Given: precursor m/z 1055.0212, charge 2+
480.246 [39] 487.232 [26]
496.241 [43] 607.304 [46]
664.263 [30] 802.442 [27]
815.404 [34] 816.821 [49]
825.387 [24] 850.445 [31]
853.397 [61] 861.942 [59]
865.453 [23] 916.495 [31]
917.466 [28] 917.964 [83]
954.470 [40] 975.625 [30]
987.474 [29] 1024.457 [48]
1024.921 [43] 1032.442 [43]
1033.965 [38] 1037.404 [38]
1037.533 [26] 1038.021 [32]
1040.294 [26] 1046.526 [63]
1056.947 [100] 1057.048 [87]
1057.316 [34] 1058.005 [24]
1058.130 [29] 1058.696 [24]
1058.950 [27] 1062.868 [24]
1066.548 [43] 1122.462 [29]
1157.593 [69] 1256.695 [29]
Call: FQNPQTHVIENLHAAAYR
Probability: 35%
Also possible: other (confidence 65%)
Precursor neutral mass: 2108.028 Da
Ion assignments:
mz,ion
487.232,b4
815.404,b14++
853.397,b7
917.466,y16++
1046.526,precursor-NH3++
1157.593,y10
1256.695,y11

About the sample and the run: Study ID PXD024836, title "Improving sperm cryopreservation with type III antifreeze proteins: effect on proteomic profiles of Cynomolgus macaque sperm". Sample details: organism: Macaca fascicularis; material: sperm. For digestion, trypsin was used. Data were collected on timsTOF Pro.